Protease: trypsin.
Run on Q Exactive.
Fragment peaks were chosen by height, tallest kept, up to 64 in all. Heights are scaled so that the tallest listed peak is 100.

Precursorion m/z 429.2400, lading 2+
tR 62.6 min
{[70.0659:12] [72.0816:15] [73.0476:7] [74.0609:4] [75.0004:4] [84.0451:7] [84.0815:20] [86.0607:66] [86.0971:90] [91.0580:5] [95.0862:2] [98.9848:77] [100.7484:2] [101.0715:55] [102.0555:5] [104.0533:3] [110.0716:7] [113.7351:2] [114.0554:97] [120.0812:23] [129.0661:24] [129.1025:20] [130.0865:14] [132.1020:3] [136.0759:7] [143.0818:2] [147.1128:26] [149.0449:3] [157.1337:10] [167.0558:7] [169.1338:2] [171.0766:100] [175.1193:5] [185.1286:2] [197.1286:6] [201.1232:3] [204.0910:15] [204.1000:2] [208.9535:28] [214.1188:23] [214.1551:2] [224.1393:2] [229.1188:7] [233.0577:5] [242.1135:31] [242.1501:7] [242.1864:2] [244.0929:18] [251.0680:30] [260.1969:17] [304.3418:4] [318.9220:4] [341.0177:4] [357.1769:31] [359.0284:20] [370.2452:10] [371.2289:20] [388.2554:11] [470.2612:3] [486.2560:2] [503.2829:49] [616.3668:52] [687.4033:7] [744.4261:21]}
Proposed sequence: [Acetyl]-AGALDQLK
Posterior probability: 99%
Elemental formula: C37H64N10O13
Calculated mass: 856.4654 Da
Error: +0.0 ppm
Backbone bonds with an ion: 7 of 7
Neutral mass: 856.465 Da
Residues the ladder does not order: none
Peaks accounted for:
{[70.0659:12] [none] [72.0816:15] [none] [73.0476:7] [none] [74.0609:4] [none] [75.0004:4] [none] [84.0451:7] [Imm-Q-NH3] [84.0815:20] [Imm-K-NH3] [86.0607:66] [a1] [86.0971:90] [Imm-L/I] [91.0580:5] [none] [95.0862:2] [none] [98.9848:77] [none] [100.7484:2] [none] [101.0715:55] [Imm-Q] [102.0555:5] [none] [104.0533:3] [none] [110.0716:7] [none] [113.7351:2] [none] [114.0554:97] [b1] [120.0812:23] [none] [129.0661:24] [int(GA)] [129.1025:20] [y1-H2O] [130.0865:14] [y1-NH3] [132.1020:3] [none] [136.0759:7] [none] [143.0818:2] [a2] [147.1128:26] [y1] [149.0449:3] [none] [157.1337:10] [int(AL-CO)] [167.0558:7] [none] [169.1338:2] [none] [171.0766:100] [b2] [175.1193:5] [none] [185.1286:2] [int(AL)] [197.1286:6] [none] [201.1232:3] [int(LD-CO)] [204.0910:15] [none] [204.1000:2] [none] [208.9535:28] [none] [214.1188:23] [a3] [214.1551:2] [int(QL-CO)] [224.1393:2] [none] [229.1188:7] [int(LD)] [233.0577:5] [none] [242.1135:31] [b3] [242.1501:7] [int(QL)] [242.1864:2] [y2-H2O] [244.0929:18] [int(DQ)] [251.0680:30] [none] [260.1969:17] [y2] [304.3418:4] [none] [318.9220:4] [none] [341.0177:4] [none] [357.1769:31] [int(LDQ)] [359.0284:20] [none] [370.2452:10] [y3-H2O] [371.2289:20] [y3-NH3] [388.2554:11] [y3] [470.2612:3] [int(LDQL)] [486.2560:2] [y4-NH3] [503.2829:49] [y4] [616.3668:52] [y5] [687.4033:7] [y6] [744.4261:21] [y7]}